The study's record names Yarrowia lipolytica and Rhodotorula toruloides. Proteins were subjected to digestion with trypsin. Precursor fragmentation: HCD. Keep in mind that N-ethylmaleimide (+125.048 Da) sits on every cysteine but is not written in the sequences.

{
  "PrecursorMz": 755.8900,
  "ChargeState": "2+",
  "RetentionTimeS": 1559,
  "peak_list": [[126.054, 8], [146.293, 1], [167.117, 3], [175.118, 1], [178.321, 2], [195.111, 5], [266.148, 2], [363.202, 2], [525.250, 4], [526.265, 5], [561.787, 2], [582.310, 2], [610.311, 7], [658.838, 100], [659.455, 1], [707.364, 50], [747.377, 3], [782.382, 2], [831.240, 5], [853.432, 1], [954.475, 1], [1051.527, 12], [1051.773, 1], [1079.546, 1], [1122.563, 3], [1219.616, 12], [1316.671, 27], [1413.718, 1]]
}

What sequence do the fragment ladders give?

The precursor at m/z 755.8900, charge 2+, has a neutral mass of 1509.765 Da.

The y series goes from the C-terminus, and its starting value is water plus a proton (19.018):
y1 175.118: +156.100 = R
y(n) 582.310: +407.192 = a stretch that the mass alone does not identify
y(n) 782.382: +200.072 = a mass that would fit A + E
y(n) 853.432: +71.050 = A
y(n) 954.475: +101.043 = T
y(n) 1051.527: +97.052 = P
y(n) 1122.563: +71.036 = A
y(n) 1219.616: +97.053 = P
y(n) 1316.671: +97.055 = P
y(n) 1413.718: +97.047 = P
Spacing between the final y ion and MH+: 97.05 = P

Sequence with mass gaps: PPPPAPTA[gap 200.072][gap 407.192]R.

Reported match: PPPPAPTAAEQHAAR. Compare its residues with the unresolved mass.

200.072 = AE (calculated 200.080)
407.192 = QHAA (calculated 407.192)
The peptide's calculated mass is 1509.769 Da.

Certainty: 99%
Labelled peaks:
175.118,y1
582.310,y5
782.382,y7
853.432,y8
954.475,y9
1051.527,y10
526.265,y10^2
1122.563,y11
561.787,y11^2
1219.616,y12
610.311,y12^2
1316.671,y13
658.838,y13^2
1413.718,y14
707.364,y14^2
195.111,b2
167.117,a2
747.377,parent-17^2
266.148,internal PPA
363.202,internal PPPA